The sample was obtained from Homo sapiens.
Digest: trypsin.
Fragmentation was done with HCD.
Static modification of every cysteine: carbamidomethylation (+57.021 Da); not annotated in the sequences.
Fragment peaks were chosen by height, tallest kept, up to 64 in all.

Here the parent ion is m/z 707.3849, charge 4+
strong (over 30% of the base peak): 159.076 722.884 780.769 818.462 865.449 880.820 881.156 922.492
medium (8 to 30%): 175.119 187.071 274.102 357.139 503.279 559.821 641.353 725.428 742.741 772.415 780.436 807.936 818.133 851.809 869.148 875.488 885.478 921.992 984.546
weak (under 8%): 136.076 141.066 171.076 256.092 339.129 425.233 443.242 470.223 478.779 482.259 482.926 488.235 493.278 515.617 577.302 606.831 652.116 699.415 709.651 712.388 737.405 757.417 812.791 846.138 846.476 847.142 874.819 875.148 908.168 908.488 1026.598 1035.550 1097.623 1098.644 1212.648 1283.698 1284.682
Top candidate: DASTLIRQVLDAVYYLHRMGIVHR, probability 0.99
Modified residues: none | Theoretical neutral mass: 2825.5123 Da | Mass error: -0.6 ppm | Matched intensity: 88% | Bonds covered: 17 of 23 | From protein: Calcium/calmodulin-dependent protein kinase type 1D (CAMK1D, Q8IU85) | Precursor neutral mass: 2825.510 Da | Stretches of unproven order: D1-A2, H17-R18, M19-H23
Peaks accounted for: immonium Y 136.08 | a2 159.08 | y1 175.12 | b2 187.07 | b3-H2O 256.09 | b3 274.10 | b4-H2O 357.14 | b8++ 443.24 | b5-H2O 470.22 | y11+++ 482.26 | b5 488.24 | y8++ 503.28 | y9++ 559.82 | y14+++ 577.30 | b11++ 606.83 | y10++ 641.35 | y6 712.39 | y11++ 722.88 | y18+++ 742.74 | b7 757.42 | y12++ 772.42 | y19+++ 780.44 | y19+++ M+1 780.77 | y13++ 807.94 | y20+++ 818.13 | y20+++ M+1 818.46 | y21+++ 851.81 | y14++ 865.45 | y22+++ 880.82 | y22+++ M+1 881.16 | b8 885.48 | y15++ 921.99 | y15++ M+1 922.49 | b9 984.55 | y17++ 1035.55 | b10 1097.62 | b11 1212.65 | b12 1283.70